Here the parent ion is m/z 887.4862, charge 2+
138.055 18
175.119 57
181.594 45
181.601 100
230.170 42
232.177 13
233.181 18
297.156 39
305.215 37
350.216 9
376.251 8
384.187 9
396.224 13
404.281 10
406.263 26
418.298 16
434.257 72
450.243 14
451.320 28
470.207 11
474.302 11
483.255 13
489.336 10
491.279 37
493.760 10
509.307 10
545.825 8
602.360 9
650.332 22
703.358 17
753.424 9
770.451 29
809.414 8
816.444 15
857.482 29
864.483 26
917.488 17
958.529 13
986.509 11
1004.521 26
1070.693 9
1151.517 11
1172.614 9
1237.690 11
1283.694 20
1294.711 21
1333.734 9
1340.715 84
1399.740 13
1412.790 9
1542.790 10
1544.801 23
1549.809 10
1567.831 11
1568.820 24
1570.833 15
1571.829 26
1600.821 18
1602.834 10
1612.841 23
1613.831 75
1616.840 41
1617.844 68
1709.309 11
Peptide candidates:
* (tmtpro)-EGPS(fo)LTSPAQVLSR (85%)
PTMs: a TMTpro tag on the N-terminus and formylation on S4
Calculated mass: 1772.9593 Da
Explained intensity: 42%
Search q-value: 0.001
Taxon: Mus musculus
Precursor neutral mass: 1772.958 Da
Assigned peaks:
138.055 18 ?
175.119 57 y1
181.594 45 ?
181.601 100 ?
230.170 42 ?
232.177 13 ?
233.181 18 ?
297.156 39 internal PAQ
305.215 37 cleaved tag
350.216 9 ?
376.251 8 ?
384.187 9 internal SPAQ
396.224 13 internal PAQV
404.281 10 ?
406.263 26 a1
418.298 16 ?
434.257 72 b1
450.243 14 ?
451.320 28 ?
470.207 11 ?
474.302 11 y4
483.255 13 ?
489.336 10 ?
491.279 37 b2
493.760 10 ?
509.307 10 internal PAQVL
545.825 8 ?
602.360 9 y5
650.332 22 ?
703.358 17 b4
753.424 9 y7-NH3
770.451 29 y7
809.414 8 ?
816.444 15 b5
857.482 29 y8
864.483 26 ?
917.488 17 b6
958.529 13 y9
986.509 11 b7-H2O
1004.521 26 b7
1070.693 9 ?
1151.517 11 ?
1172.614 9 b9
1237.690 11 ?
1283.694 20 y12
1294.711 21 ?
1333.734 9 ?
1340.715 84 y13
1399.740 13 b11
1412.790 9 ?
1542.790 10 ?
1544.801 23 ?
1549.809 10 ?
1567.831 11 ?
1568.820 24 ?
1570.833 15 ?
1571.829 26 ?
1600.821 18 ?
1602.834 10 ?
1612.841 23 ?
1613.831 75 ?
1616.840 41 ?
1617.844 68 ?
1709.309 11 ?

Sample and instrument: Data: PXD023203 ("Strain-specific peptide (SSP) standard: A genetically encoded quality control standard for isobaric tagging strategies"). The analysed material came from Mus musculus. Proteins were subjected to digestion with trypsin. Spectra from Orbitrap Eclipse, fragmentation method HCD.